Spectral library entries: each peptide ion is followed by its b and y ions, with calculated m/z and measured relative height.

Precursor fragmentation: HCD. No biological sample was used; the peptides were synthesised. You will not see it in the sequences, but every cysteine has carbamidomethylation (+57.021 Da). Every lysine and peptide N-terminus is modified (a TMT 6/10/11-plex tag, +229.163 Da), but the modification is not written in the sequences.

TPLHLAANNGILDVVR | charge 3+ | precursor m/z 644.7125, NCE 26
175.1190 [8] [y1]
339.7104 [100] [b4^2+]
373.2558 [8] [y3]
396.2525 [75] [b5^2+]
431.7710 [83] [b6^2+]
467.2896 [42] [b7^2+]
524.3110 [25] [b8^2+]
541.3547 [25] [b3]
581.3325 [25] [b9^2+]
601.3668 [25] [y5]
609.8433 [25] [b10^2+]
627.8619 [8] [y12^2+]
666.3853 [17] [b11^2+]
678.4136 [25] [b4]
771.4723 [25] [y7]
780.4408 [17] [b13^2+]
885.5153 [17] [y8]
999.5582 [33] [y9]
1070.5953 [42] [y10]
1141.6324 [33] [y11]
1254.7164 [8] [y12]

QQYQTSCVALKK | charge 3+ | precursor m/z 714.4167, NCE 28
358.2288 [90] [b1]
367.2704 [20] [y2^2+]
376.2757 [79] [y1]
423.8125 [42] [y3^2+]
459.3311 [66] [y4^2+]
486.2874 [45] [b2]
508.8653 [35] [y5^2+]
588.8806 [21] [y6^2+]
632.3966 [33] [y7^2+]
649.3507 [45] [b3]
682.9204 [41] [y8^2+]
733.5336 [64] [y2]
746.9497 [56] [y9^2+]
777.4092 [50] [b4]
828.4814 [64] [y10^2+]
846.6177 [26] [y3]
883.4872 [59] [b11^2+]
892.5107 [100] [y11^2+]
917.6548 [61] [y4]
1364.8336 [16] [y8]

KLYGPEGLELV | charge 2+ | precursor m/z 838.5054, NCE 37
118.0863 [3] [y1]
231.1703 [8] [y2]
509.3285 [4] [b5^2+]
573.8498 [39] [b6^2+]
587.4281 [14] [b1]
602.3605 [100] [b7^2+]
658.9026 [56] [b8^2+]
700.5121 [9] [b2]
723.4238 [87] [b9^2+]
779.9659 [10] [b10^2+]
863.5755 [10] [b3]
920.5970 [9] [b4]
1146.6923 [4] [b6]
1203.7137 [6] [b7]
1316.7979 [3] [b8]
1445.8405 [3] [b9]

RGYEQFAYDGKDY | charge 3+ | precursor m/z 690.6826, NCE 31
182.0812 [10] [y1]
193.6393 [3] [b1^2+]
222.1500 [3] [b2^2+]
297.1081 [9] [y2]
303.6817 [3] [b3^2+]
368.2030 [50] [b4^2+]
386.2713 [6] [b1]
413.7108 [2] [y5^2+]
432.2323 [89] [b5^2+]
443.2928 [1] [b2]
495.2425 [8] [y6^2+]
505.7665 [85] [b6^2+]
541.2850 [100] [b7^2+]
606.3561 [5] [b3]
622.8167 [22] [b8^2+]
654.3660 [9] [y3]
680.3302 [65] [b9^2+]
708.8409 [5] [b10^2+]
711.3875 [83] [y4]
735.3987 [14] [b4]
826.4144 [61] [y5]
863.4573 [17] [b5]
887.4698 [1] [b11^2+]
989.4777 [36] [y6]
1010.5257 [6] [b6]
1060.5149 [17] [y7]
1081.5629 [11] [b7]
1207.5833 [4] [y8]
1335.6418 [2] [y9]
1359.6531 [2] [b9]

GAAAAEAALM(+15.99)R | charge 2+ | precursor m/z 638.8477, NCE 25
175.1190 [60] [y1]
287.1917 [23] [b1]
358.2288 [39] [b2]
429.2659 [32] [b3]
500.3030 [30] [b4]
571.3401 [53] [b5]
577.3126 [78] [y5]
700.3827 [100] [b6]
771.4199 [27] [b7]
842.4570 [53] [b8]
955.5410 [37] [b9]
1102.5764 [25] [b10]